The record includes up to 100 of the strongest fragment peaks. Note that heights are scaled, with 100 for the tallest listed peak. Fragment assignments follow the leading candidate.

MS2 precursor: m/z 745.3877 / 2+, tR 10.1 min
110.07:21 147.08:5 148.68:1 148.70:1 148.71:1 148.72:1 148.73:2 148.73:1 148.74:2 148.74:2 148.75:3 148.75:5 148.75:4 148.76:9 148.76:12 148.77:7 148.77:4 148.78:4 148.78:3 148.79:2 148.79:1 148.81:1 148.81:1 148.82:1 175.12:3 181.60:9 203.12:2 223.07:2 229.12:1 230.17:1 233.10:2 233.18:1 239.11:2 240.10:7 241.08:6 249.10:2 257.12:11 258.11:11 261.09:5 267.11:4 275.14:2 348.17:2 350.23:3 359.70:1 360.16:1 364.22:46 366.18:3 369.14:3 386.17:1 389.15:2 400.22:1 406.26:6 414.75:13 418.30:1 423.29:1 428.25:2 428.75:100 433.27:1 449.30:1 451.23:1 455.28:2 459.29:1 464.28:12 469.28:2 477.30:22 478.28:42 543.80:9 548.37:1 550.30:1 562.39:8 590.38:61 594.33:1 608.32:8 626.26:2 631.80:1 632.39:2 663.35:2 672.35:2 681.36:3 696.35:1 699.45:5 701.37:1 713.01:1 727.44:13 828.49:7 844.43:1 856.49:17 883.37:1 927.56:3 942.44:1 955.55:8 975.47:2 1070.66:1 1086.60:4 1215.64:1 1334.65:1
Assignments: b5^2 at 428.75, b3 at 590.38, b6^2 at 478.28, b2 at 477.30, imm(H) at 110.07, b5 at 856.49, b4 at 727.44, y2-NH3 at 258.11, y2-H2O at 257.12, b7^2 at 543.80, a3 at 562.39, b8^2 at 608.32, b6 at 955.55, a5 at 828.49, b1 at 406.26, int(ME) at 261.09, y1 at 147.08, a4 at 699.45, int(HE) at 267.11, b7 at 1086.60, a6 at 927.56, int(HEV) at 366.18, int(HEV-H2O) at 348.17, b6-H2O^2 at 469.28, b9^2 at 672.35, int(HE-H2O) at 249.10, y2 at 275.14, b9-H2O^2 at 663.35, int(MEQ) at 389.15, int(ME-CO) at 233.10, int(HE-CO) at 239.11, int(EV) at 229.12, y3-H2O at 386.17, b2-H2O at 459.29, a2 at 449.30, int(AIHE) at 451.23, y7-NH3 at 883.37, b8 at 1215.64, int(EVM) at 360.16
Proposed sequence: (+304.21)-TAIHEVMEQQ [99%]
Mods: a TMTpro tag on the N-terminus
Explained intensity: 66%
Bond coverage: 9 of 9
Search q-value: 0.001
From protein: DNA replication licensing factor MCM7 (Mcm7, Q61881)
Location: 456-465
Species: Mus musculus

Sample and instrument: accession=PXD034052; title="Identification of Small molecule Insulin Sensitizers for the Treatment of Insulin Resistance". The sample comes from Mus musculus. Sample details: multiplex: pooled TMTpro-16plex channels of mixed experimental conditions. Protein cleavage by trypsin. Instrument and fragmentation method: Orbitrap Eclipse, HCD.